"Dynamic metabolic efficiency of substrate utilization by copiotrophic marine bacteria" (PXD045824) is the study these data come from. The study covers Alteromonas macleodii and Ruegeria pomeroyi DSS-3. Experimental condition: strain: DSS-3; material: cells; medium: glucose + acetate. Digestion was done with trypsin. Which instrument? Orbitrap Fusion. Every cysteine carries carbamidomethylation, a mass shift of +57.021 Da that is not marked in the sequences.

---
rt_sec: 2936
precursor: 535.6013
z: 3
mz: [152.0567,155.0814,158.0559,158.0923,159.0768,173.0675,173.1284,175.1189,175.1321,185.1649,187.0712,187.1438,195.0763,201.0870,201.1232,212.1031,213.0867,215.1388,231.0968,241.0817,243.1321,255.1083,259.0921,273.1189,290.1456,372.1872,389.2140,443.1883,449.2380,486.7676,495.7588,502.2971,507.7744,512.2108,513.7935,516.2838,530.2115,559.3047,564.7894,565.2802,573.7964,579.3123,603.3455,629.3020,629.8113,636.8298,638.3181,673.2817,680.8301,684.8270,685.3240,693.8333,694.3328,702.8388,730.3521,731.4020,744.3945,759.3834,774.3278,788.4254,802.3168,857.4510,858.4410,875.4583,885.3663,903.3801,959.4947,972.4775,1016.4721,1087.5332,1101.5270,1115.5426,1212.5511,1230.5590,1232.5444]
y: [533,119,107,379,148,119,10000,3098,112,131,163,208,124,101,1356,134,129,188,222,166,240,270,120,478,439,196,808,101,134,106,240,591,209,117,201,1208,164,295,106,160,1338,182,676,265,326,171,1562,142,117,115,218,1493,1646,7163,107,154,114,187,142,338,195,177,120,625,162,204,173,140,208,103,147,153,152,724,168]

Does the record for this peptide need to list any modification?
The answer is no.

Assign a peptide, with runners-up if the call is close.
SIEEDRSGQTLVDR
Est. probability: 0.99
Close rivals: none close

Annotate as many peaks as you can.
175.1189 -> y1 | 290.1456 -> y2 | 389.2140 -> y3 | 502.2971 -> y4 | 603.3455 -> y5 | 731.4020 -> y6 | 788.4254 -> y7 | 875.4583 -> y8 | 516.2838 -> y9++ | 573.7964 -> y10++ | 638.3181 -> y11++ | 702.8388 -> y12++ | 759.3834 -> y13++ | 201.1232 -> b2 | 158.0923 -> y1-NH3 | 273.1189 -> y2-NH3 | 372.1872 -> y3-NH3 | 857.4510 -> y8-H2O | 507.7744 -> y9-NH3++ | 564.7894 -> y10-H2O++ | 565.2802 -> y10-NH3++ | 693.8333 -> y12-H2O++ | 173.1284 -> a2 | 187.1438 -> int. TL-CO | 215.1388 -> int. TL | 231.0968 -> int. EE-CO | 241.0817 -> int. EE-H2O | 243.1321 -> int. IE | 259.0921 -> int. EE | 694.3328 -> y12-H2O++ isotope

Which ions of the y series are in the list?
y1, y2, y3, y4, y5, y6, y7, y8, y9, y10, y11, y12 and y13.

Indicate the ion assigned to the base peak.
The peak at m/z 173.1284 is assigned to a2, which represents the first 2 residues (SI), charge 1+, minus CO.